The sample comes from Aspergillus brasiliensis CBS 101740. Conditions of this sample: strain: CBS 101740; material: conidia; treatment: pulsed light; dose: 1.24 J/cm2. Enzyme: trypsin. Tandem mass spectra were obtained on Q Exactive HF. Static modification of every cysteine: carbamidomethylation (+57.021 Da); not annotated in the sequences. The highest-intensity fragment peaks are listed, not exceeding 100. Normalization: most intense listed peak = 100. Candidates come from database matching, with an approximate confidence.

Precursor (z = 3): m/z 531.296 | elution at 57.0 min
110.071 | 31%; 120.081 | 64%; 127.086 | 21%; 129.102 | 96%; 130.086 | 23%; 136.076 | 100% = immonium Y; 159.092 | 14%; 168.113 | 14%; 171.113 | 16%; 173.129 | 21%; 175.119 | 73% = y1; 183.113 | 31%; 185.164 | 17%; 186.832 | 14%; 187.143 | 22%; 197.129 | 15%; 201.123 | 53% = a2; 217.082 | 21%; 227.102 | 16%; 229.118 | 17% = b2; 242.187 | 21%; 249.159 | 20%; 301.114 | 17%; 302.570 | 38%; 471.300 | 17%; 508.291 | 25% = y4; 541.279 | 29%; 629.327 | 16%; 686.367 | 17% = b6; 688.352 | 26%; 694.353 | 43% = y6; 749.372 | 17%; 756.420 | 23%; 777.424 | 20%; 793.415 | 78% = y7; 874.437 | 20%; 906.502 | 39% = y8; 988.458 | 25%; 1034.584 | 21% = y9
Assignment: LDSELKIVGEYGLR
Probability: 0.99
Modifications: none
Monoisotopic mass: 1590.8617 Da
Matched intensity: 39%
Cleavages seen: 7 of 13
Protein: Uncharacterized protein (ASPBRDRAFT_37783, A0A1L9UUU8)
Species: Aspergillus brasiliensis